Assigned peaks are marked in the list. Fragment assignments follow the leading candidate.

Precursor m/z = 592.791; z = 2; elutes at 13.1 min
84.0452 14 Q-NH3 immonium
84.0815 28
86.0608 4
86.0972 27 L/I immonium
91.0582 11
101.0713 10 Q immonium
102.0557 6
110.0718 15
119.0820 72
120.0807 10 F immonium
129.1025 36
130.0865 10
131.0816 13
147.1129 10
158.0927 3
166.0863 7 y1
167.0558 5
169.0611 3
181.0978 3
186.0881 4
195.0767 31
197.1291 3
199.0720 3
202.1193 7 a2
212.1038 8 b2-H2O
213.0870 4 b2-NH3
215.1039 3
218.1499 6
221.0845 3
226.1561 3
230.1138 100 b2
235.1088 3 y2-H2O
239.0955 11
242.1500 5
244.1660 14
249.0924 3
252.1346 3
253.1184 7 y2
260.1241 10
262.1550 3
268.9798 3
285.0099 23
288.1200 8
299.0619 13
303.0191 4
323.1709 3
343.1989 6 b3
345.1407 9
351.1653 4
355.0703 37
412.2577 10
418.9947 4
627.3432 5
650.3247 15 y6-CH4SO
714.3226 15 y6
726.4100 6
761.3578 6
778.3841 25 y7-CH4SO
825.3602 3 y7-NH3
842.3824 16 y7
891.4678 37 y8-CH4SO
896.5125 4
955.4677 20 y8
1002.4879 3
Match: TQIQGRTM[Oxidation]SF (prob. 99%)
PTMs: oxidation on M8; Elemental formula: C49H81N15O17S; Calculated monoisotopic mass: 1183.5656 Da; Share of listed intensity explained: 42%; From protein: Large ribosomal subunit protein uL6 (rplF, A0A0K2G9V7); Protein positions: 96-105; Observed mass: 1183.567 Da; Order not fixed by the main ion series: T1-Q2, G5-M8

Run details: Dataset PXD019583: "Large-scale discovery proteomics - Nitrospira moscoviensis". Taxonomy: Nitrospira moscoviensis. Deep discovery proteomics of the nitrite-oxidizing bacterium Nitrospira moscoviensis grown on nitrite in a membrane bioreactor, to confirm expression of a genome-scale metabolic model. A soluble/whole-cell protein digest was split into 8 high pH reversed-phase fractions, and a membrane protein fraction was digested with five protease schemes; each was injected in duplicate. The sample: strain: M-1; genome: NZ_CP011801.1; material: cells; medium: NOB mineral salts medium with nitrite; setting: membrane bioreactor, steady state; extract: membrane protein fraction (DDM solubilised). Proteolysis: trypsin. MS/MS acquired on Q Exactive.